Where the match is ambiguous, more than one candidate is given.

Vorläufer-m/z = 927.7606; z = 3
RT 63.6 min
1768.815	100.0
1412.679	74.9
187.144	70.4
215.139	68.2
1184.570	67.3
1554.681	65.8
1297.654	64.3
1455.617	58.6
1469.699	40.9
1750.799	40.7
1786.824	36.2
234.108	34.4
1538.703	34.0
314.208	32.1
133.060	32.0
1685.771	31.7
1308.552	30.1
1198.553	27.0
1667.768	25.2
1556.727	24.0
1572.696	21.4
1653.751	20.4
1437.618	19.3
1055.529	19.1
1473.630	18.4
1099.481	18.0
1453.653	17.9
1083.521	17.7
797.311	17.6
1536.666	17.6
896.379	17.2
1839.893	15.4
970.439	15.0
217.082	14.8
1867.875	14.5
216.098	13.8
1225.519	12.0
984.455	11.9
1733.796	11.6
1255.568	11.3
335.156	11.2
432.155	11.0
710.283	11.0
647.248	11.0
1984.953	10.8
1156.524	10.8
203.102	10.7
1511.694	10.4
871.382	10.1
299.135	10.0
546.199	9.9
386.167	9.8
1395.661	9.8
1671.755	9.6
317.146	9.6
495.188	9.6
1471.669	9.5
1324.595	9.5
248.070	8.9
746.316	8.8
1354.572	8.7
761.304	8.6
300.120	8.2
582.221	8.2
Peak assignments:
m/z 133.060: y1 +N
m/z 234.108: y2 +T
m/z 335.156: y3 +T
m/z 495.188: y4 +C[+57.0215]
m/z 582.221: y5 +S
m/z 710.283: y7 +GA
m/z 797.311: y8 +S
m/z 896.379: y9 +V
m/z 1225.519: y12 +ETV
m/z 215.139: b2 +TI
m/z 314.208: b3 +V
m/z 1055.529: b9
m/z 1184.570: b10 +E
m/z 1297.654: b11 +L
m/z 1412.679: b12 +D
m/z 1469.699: b13 +G
m/z 1556.727: b14 +S
m/z 1685.771: b15 +E
m/z 1786.824: b16 +T
m/z 1984.953: b18 +VV
m/z 216.098: y2-H2O
m/z 217.082: y2-NH3
m/z 317.146: y3-H2O
m/z 1395.661: b12-NH3
m/z 1538.703: b14-H2O
m/z 1667.768: b15-H2O
m/z 1768.815: b16-H2O
m/z 1867.875: b17-H2O
m/z 187.144: a2
m/z 203.102: int(TT)
m/z 248.070: int(SC[+57.0215])
Proposed peptides:
  TIVFNTNHQELDGSETVVSGASC[+57.0215]TTN, probability 99%
Modified residues: carbamidomethylation on C23 | Elemental formula: C114H181N33O46S | Monoisotopic mass: 2780.2559 Da | Share of listed intensity explained: 62% | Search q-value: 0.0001 | Cleavage: one end was not made by the enzyme | Stretches of unproven order: T1-I2, F4-Q9, G20-A21

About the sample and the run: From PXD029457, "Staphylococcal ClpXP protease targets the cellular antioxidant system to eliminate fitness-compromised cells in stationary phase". Derived from Staphylococcus aureus. Protein digestion was performed with trypsin. Recorded on Orbitrap Fusion Lumos.